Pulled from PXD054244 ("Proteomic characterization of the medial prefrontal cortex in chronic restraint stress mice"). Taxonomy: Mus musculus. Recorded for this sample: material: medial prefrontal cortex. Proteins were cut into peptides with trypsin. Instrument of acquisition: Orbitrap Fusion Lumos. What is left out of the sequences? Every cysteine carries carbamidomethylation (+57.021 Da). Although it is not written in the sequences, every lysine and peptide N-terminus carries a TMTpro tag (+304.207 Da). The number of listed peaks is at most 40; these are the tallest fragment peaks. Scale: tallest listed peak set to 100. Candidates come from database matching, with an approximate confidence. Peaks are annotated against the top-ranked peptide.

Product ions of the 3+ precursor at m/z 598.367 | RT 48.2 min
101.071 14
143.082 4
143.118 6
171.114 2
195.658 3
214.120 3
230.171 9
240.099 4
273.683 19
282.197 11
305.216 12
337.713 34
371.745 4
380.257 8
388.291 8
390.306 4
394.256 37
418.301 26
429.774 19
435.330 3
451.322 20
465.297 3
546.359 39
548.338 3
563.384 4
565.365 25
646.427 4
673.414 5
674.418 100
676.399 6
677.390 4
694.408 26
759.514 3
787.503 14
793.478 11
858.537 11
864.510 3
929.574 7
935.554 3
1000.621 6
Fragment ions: y1 (451.322); y2 (565.365); y3 (694.408); y4 (793.478); y5 (864.510); y6 (935.554); b1 (418.301); b2 (546.359); b3 (674.418); b4 (787.503); b5 (858.537); b6 (929.574); b7 (1000.621); y2-NH3 (548.338); y3-H2O (676.399); a1 (390.306); a3 (646.427); int. AA (143.082); int. AV-CO (143.118); int. AV (171.114); int. AAA (214.120); immonium Q (101.071); whole tag (305.216)
Best match: LQQIAAAVENK
Estimated confidence: 99%
Other candidates: -
Molecular formula: C67[13C]14H139N17[15N]4O23 | Bonds covered: 10 of 10 | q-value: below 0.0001 | Observed mass: 1792.079 Da | Residues whose order the peaks leave open: none